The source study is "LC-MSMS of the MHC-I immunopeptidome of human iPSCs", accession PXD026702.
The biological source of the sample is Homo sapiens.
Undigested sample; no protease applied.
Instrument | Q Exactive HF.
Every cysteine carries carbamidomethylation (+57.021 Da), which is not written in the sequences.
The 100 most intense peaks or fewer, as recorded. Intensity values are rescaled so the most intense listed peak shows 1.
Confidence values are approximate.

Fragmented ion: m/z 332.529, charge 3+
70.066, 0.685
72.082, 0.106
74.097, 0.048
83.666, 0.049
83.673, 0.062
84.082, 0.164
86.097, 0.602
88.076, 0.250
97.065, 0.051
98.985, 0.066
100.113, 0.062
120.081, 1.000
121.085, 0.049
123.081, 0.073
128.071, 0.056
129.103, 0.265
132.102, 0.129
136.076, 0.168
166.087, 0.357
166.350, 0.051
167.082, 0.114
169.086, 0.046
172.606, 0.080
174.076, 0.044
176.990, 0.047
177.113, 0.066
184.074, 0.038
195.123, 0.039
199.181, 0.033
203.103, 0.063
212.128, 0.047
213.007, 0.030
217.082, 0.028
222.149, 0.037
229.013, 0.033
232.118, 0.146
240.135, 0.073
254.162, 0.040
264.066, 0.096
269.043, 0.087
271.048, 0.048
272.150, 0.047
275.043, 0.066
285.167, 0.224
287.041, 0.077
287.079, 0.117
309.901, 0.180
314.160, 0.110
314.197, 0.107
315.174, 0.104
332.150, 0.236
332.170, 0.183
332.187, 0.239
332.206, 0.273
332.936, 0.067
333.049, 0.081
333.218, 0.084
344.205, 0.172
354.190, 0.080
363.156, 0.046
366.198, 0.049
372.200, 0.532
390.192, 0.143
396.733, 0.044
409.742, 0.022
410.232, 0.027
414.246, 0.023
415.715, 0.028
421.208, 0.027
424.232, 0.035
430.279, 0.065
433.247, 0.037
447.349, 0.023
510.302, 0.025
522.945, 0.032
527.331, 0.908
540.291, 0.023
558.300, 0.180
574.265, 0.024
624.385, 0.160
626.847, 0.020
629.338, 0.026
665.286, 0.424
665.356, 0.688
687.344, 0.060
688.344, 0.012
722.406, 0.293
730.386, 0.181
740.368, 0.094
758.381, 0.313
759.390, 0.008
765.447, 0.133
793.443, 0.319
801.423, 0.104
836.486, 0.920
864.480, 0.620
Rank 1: RQSPPRAAL, probability 0.99
Formula: C42H74N16O12 | Theoretical neutral mass: 994.5672 Da | Cleavages seen: 7 of 8 | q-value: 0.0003 | Protein: Dyslexia-associated protein KIAA0319-like protein (KIAA0319L, Q8IZA0) | Species: Homo sapiens | Precursor neutral mass: 994.565 Da
Interpreted peaks:
70.07,immonium P
86.10,immonium L/I
132.10,y1
285.17,b2
344.21,a3
354.19,b3-H2O
372.20,b3
424.23,b8-NH3 2+
430.28,y4
510.30,y5-NH3
527.33,y5
624.39,y6
722.41,b6
765.45,a7
793.44,b7
836.49,a8
864.48,b8